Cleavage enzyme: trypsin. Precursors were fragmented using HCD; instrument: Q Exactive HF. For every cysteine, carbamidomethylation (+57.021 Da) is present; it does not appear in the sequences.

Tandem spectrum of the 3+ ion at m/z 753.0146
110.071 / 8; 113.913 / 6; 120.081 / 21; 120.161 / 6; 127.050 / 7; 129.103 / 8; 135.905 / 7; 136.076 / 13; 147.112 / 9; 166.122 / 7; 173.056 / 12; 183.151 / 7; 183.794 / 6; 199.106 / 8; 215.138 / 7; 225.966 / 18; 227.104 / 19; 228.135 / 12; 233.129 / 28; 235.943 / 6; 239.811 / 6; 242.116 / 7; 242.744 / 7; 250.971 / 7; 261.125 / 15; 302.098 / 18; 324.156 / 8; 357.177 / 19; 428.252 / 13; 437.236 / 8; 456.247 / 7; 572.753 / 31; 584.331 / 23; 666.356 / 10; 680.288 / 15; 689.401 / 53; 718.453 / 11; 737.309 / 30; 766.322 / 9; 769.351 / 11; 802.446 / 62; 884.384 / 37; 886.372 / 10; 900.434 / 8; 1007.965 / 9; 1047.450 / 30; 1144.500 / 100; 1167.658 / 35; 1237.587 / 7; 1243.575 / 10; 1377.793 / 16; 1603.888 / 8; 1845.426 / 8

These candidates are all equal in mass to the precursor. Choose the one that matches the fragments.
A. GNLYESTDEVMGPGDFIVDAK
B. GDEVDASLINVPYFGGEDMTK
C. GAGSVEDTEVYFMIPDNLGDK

It's B: GDEVDASLINVPYFGGEDMTK. Ion types: b and y; matched: 1 for A, 11 for B and 1 for C.

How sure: 99%
Ion assignments: 1144.500 = y10 | 884.384 = y8 | 572.753 = y10++ | 737.309 = y7 | 1047.450 = y9 | 120.081 = imm F | 302.098 = b3 | 680.288 = y6 | 136.076 = imm Y | 428.252 = internal-SLIN | 173.056 = b2 | 769.351 = b8-H2O | 1243.575 = y11 | 147.112 = y1 | 129.103 = y1-H2O | 900.434 = b9